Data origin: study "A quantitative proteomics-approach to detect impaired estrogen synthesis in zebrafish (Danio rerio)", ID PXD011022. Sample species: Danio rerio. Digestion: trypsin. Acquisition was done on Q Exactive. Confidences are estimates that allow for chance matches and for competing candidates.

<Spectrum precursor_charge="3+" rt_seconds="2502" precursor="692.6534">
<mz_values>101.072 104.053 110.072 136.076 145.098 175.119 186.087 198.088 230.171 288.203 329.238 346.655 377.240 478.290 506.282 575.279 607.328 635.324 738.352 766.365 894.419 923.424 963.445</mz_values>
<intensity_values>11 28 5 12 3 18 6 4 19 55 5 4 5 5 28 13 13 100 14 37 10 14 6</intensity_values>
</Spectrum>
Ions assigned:
m/z 101.072: imm(Q)
m/z 104.053: imm(M)
m/z 136.076: imm(Y)
m/z 175.119: y1
m/z 186.087: int(GQ)
m/z 230.171: cleaved tag
m/z 288.203: y2
m/z 377.240: b1
m/z 478.290: a2
m/z 506.282: b2
m/z 575.279: y5
m/z 607.328: a3
m/z 635.324: b3
m/z 766.365: b4
m/z 894.419: b5
m/z 923.424: y8
m/z 963.445: b6-H2O
Ranked matches:
- [+229.1629]-FEEMQSTAGQYGDDLR [0.99]
Mods: a TMT 6/10/11-plex tag on the N-terminus
Calculated mass: 2074.9469 Da
Precursor error: -4.1 ppm
Intensity explained: 92%
Bonds covered: 9 of 15
From protein: Keratin 4 (krt4, F1QK60)
Position in protein: 309-324
Species: Danio rerio